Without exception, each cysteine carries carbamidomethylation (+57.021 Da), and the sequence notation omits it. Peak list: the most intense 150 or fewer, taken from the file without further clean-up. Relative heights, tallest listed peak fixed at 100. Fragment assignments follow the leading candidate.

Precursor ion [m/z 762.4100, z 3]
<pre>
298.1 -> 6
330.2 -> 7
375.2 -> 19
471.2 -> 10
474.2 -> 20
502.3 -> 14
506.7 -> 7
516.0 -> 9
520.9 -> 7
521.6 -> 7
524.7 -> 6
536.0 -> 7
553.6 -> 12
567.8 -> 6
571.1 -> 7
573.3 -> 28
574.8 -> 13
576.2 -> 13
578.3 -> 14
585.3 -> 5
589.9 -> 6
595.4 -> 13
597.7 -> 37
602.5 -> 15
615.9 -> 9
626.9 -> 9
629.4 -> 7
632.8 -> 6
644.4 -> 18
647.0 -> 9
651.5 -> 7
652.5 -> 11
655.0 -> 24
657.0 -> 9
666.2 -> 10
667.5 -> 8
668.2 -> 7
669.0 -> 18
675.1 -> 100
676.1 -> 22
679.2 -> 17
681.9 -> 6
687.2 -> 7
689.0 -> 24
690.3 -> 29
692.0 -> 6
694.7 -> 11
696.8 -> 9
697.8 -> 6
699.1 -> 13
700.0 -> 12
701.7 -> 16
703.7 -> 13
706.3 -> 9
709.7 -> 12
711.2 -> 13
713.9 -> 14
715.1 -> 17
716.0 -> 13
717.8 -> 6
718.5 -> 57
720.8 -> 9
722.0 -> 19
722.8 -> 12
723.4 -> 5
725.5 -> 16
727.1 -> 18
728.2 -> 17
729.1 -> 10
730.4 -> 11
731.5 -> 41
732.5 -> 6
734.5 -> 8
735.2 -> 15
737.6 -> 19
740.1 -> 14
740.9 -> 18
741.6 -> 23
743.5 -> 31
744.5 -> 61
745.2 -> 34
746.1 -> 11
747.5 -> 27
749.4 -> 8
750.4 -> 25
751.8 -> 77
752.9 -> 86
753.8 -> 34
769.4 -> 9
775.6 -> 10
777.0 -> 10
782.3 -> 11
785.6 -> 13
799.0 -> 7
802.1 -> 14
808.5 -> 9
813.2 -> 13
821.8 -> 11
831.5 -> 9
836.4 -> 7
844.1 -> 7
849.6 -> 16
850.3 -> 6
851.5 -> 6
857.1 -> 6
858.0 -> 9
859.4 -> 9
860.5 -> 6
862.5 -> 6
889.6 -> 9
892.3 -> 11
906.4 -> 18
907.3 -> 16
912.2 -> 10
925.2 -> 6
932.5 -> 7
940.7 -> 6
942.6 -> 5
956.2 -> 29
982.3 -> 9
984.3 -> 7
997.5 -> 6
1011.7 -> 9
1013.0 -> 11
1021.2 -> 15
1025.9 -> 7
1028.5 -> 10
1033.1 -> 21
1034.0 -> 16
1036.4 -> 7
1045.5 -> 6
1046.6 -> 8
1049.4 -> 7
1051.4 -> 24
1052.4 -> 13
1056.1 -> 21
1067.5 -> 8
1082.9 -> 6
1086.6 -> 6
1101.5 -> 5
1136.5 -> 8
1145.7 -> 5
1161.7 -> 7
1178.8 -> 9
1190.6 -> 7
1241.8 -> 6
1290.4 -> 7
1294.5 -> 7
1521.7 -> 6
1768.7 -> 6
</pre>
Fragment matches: [(375.2, "y3"), (474.2, "y4"), (573.3, "y5"), (644.4, "y6"), (675.1, "y21^3"), (687.2, "b6"), (713.9, "b14^2"), (731.5, "y7"), (732.5, "y7 M+1"), (744.5, "b7"), (821.8, "b17^2"), (857.1, "b18^2"), (859.4, "y9"), (860.5, "y9 M+1"), (906.4, "b19^2"), (956.2, "b20^2"), (1056.1, "b22^2")]
ID: YVPIVDGKPVASEAGASAVVEAR
Est. probability: 0.98
Other possibilities: none close
Formula: C101H165N27O33 | Calculated mass: 2284.2063 Da | Share of listed intensity explained: 19% | Protein match: ADP,ATP carrier protein (KP509_36G058500, A0A8T2QCV5) | Organism: Ceratopteris richardii | Residues the ladder does not order: Y1-V2, P3-D6, K8-A14, G15-A16, E21-A22

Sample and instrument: The sample derives from Ceratopteris richardii. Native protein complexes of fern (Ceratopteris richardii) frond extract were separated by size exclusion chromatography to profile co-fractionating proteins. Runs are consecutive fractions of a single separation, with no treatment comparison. Sample details: run type: fraction series; material: frond extract; extract: native extract, size exclusion chromatography. Enzyme: trypsin. Run on Orbitrap Fusion. The fragment scans are low resolution (about ±0.5 m/z).